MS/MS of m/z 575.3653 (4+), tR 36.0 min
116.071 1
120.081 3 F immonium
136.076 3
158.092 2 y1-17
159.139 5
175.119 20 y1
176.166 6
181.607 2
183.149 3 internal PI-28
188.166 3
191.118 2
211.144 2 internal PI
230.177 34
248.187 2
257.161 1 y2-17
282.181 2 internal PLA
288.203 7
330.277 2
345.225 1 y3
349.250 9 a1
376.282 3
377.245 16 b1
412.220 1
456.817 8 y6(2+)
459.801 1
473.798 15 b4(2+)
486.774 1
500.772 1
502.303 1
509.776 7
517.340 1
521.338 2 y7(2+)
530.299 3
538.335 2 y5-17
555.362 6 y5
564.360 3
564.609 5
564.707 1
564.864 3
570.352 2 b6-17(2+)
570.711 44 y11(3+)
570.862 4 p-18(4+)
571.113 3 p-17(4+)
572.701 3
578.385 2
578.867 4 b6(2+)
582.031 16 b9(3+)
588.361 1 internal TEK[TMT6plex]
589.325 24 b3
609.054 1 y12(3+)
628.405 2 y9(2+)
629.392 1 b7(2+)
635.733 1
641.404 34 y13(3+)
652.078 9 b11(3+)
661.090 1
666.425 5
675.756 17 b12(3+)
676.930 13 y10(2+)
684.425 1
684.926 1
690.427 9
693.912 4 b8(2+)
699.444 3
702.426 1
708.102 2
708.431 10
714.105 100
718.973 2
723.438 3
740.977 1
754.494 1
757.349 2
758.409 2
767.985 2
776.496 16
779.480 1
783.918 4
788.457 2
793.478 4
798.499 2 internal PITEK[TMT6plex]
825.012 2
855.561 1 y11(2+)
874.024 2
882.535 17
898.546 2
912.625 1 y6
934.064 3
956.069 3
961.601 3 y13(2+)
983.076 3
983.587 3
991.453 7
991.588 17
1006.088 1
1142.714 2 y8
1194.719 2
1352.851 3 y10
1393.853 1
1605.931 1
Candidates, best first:
- [TMT6plex]-FPDK[TMT6plex]PITEK[TMT6plex]PLAVR (99%)
PTMs: a TMT 6/10/11-plex tag on the N-terminus, a TMT 6/10/11-plex tag on K4 and a TMT 6/10/11-plex tag on K9
Formula: C99[13C]12H183N22[15N]3O26
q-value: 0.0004
Source protein: Large ribosomal subunit protein uL16 (rplP, P0ADY9)
Termini: one end was not made by the enzyme

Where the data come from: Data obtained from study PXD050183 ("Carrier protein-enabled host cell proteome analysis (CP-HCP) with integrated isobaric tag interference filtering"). Taxonomy: Escherichia coli. Sample conditions: strain: DH5-alpha; material: cell lysate digest; medium: LB broth. Proteins were proteolysed with trypsin. Fragmentation was carried out by HCD, with Orbitrap Fusion as the instrument.